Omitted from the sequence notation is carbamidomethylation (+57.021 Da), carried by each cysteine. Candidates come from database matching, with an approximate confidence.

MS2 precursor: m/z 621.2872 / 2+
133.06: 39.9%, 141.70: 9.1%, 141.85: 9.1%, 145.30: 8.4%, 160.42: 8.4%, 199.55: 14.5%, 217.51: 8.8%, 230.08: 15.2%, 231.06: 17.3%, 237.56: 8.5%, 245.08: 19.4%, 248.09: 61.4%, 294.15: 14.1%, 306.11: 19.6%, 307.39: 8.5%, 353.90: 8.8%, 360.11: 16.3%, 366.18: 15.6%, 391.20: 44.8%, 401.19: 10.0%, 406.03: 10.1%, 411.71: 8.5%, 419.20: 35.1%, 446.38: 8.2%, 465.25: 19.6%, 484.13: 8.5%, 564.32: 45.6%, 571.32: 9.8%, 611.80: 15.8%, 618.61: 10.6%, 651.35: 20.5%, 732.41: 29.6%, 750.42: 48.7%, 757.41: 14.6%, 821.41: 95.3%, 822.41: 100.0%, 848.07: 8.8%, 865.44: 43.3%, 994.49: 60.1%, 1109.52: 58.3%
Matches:
  HK[Succinyl]VVSVDEDN, almost certain
Mods: succinylation on K2 | Molecular formula: C51H80N14O22 | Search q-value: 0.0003 | Organism: Saccharomyces cerevisiae | Precursor neutral mass: 1240.560 Da | Residues whose order the peaks leave open: H1-K2
Peak identities: 133.06 -> y(1) +N | 248.09 -> y(2) +D | 366.18 -> b(2) +HK[Succinyl] | 465.25 -> b(3) +V | 564.32 -> b(4) +V | 651.35 -> b(5) +S | 750.42 -> b(6) +V | 865.44 -> b(7) +D | 994.49 -> b(8) +E | 1109.52 -> b(9) +D | 230.08 -> y(2)-H2O | 231.06 -> y(2)-NH3 | 360.11 -> y(3)-NH3 | 732.41 -> b(6)-H2O | 245.08 -> internal DE

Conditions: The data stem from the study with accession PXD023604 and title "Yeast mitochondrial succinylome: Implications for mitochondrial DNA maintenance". Derived from Saccharomyces cerevisiae. Conditions of this sample: material: mitochondria (mitoplasts); genotype: wild type; extract: anti-succinyllysine enrichment. The protease here was trypsin. Acquisition details: instrument LTQ Orbitrap Elite, fragmentation HCD.